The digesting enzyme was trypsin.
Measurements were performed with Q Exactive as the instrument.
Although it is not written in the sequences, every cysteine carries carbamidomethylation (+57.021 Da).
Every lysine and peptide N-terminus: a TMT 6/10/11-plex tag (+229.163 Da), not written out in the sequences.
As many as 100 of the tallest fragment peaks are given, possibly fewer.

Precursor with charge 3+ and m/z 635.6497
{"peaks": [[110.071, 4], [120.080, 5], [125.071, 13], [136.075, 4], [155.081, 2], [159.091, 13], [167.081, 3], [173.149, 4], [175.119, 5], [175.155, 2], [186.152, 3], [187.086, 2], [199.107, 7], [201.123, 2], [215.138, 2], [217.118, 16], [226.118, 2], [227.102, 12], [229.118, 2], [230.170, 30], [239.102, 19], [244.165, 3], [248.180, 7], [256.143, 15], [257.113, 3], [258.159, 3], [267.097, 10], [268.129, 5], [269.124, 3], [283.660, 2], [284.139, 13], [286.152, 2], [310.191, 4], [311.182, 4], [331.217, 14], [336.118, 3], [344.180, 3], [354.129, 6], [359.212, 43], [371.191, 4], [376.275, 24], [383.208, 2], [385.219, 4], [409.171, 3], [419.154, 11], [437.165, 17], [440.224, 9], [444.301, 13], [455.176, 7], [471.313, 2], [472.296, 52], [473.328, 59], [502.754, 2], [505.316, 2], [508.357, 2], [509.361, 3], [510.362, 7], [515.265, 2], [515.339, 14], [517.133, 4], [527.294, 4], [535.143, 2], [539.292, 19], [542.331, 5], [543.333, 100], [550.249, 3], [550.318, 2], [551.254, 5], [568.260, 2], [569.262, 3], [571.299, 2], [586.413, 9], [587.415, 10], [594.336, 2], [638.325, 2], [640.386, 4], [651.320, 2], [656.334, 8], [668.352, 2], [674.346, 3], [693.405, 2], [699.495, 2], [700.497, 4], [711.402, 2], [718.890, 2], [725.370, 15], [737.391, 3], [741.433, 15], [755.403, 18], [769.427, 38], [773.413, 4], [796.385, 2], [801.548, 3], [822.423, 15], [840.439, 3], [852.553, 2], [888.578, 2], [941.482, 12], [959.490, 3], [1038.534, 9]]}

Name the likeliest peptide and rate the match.
ELAPEPWVERAT[+79.9663]PT
Confidence in the match: firm

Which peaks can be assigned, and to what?
217.12 → y2 +PT
359.21 → b1 +E
472.30 → b2 +L
543.33 → b3 +A
640.39 → b4 +P
769.43 → b5 +E
718.89 → b10++
199.11 → y2-H2O
371.19 → y4-H3PO4
527.29 → y5-H3PO4
656.33 → y6-H3PO4
755.40 → y7-H3PO4
941.48 → y8-H3PO4
1038.53 → y9-H3PO4
331.22 → a1
444.30 → a2
515.34 → a3
741.43 → a5
201.12 → int(VE-CO)
227.10 → int(PE)
229.12 → int(VE)
256.14 → int(PW-CO)
258.16 → int(WV-CO)
284.14 → int(PW)
286.15 → int(WV)
383.21 → int(PWV)
385.22 → int(VER)
571.30 → int(WVER)
668.35 → int(PWVER)
159.09 → imm(W)
230.17 → cleaved tag

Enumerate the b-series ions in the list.
b1, b2, b3, b4, b5 and b10.

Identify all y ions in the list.
y2.

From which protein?
Protein HGH1 homolog (HGH1, Q9BTY7), residues 377 to 390.